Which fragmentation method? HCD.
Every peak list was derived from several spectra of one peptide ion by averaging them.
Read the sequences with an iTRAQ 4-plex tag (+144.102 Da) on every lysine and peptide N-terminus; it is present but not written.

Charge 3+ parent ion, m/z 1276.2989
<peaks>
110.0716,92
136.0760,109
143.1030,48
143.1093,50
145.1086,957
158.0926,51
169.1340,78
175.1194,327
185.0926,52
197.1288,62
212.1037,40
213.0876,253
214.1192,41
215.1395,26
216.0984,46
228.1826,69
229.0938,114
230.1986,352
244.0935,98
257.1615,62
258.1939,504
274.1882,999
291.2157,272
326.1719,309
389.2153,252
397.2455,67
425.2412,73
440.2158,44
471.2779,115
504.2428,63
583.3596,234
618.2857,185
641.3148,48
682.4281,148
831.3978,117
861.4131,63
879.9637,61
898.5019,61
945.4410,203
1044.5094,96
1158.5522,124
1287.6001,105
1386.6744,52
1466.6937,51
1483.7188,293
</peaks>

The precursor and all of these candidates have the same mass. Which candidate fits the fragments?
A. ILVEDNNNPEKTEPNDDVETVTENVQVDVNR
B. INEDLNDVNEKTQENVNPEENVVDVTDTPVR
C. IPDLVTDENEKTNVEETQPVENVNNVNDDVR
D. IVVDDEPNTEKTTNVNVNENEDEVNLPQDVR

Candidate C, IPDLVTDENEKTNVEETQPVENVNNVNDDVR.

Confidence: confident, 99%
Explained peaks: 145.1086 = cleaved tag, 158.0926 = y1-NH3, 169.1340 = int PV-CO, 175.1194 = y1, 185.0926 = int PD-CO, 197.1288 = int PV, 213.0876 = int PD, 214.1192 = int NV, 216.0984 = int TN, 229.0938 = int NN, 230.1986 = a1, 244.0935 = int EN, 257.1615 = y2-NH3, 258.1939 = b1, 274.1882 = y2, 326.1719 = int PDL, 389.2153 = y3, 425.2412 = int PDLV, 440.2158 = int PVEN, 504.2428 = y4, 583.3596 = b4, 618.2857 = y5, 641.3148 = int PDLVTD, 682.4281 = b5, 831.3978 = y7, 898.5019 = b7, 945.4410 = y8, 1044.5094 = y9, 1158.5522 = y10, 1287.6001 = y11, 1386.6744 = y12, 1466.6937 = y13-NH3, 1483.7188 = y13